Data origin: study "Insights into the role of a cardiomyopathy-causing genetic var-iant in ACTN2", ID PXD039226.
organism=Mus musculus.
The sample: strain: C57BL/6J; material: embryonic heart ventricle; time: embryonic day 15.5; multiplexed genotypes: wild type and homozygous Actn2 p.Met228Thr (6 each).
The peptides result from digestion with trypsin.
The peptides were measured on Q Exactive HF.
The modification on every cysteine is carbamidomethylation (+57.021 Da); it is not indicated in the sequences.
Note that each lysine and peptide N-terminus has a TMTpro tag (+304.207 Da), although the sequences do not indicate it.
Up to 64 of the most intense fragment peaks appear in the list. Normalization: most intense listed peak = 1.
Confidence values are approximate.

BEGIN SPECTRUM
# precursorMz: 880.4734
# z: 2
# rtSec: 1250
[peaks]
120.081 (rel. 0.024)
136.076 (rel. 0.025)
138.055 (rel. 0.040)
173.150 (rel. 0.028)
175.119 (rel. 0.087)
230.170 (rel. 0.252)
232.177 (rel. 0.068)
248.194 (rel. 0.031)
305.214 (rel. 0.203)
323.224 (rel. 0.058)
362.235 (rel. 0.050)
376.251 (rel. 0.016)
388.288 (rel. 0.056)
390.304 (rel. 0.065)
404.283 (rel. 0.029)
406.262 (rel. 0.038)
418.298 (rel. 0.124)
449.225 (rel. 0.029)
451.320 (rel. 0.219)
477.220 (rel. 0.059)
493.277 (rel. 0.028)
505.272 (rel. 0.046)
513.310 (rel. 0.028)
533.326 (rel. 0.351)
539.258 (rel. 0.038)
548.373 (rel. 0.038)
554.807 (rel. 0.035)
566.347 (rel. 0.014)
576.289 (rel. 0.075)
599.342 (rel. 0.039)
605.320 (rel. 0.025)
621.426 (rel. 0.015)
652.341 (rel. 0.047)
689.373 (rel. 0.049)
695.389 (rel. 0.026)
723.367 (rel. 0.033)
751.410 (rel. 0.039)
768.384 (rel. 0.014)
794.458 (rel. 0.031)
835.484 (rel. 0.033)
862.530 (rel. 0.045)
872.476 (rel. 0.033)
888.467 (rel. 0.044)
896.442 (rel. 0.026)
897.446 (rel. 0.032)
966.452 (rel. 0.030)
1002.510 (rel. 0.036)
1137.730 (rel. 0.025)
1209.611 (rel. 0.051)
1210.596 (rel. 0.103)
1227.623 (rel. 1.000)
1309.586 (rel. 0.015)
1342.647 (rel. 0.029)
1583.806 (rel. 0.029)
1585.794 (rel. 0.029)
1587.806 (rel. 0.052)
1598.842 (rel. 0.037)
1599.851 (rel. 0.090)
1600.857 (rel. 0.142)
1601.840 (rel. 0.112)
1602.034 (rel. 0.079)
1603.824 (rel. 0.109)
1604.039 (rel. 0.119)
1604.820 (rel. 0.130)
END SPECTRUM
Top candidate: LDPQNHVLYSNR
Confidence: 99%
Formula: C71[13C]7H123N21[15N]2O23
Calculated monoisotopic mass: 1758.9338 Da
Error: -0.9 ppm
Cleavages seen: 8 of 11
Protein match: Stress-induced-phosphoprotein 1 (Stip1, Q60864)
Species: Mus musculus
Labelled peaks:
| m/z | ion |
|---|---|
| 175.12 | y1 |
| 539.26 | y4 |
| 652.34 | y5 |
| 751.41 | y6 |
| 888.47 | y7 |
| 1002.51 | y8 |
| 1227.62 | y10 |
| 1342.65 | y11 |
| 418.30 | b1 |
| 533.33 | b2 |
| 872.48 | b5 |
| 505.27 | b6 2+ |
| 554.81 | b7 2+ |
| 1209.61 | y10-H2O |
| 1210.60 | y10-NH3 |
| 390.30 | a1 |
| 477.22 | internal-PQNH |
| 576.29 | internal-PQNHV |
| 689.37 | internal-PQNHVL |
| 136.08 | immonium Y |
| 305.21 | cleaved tag |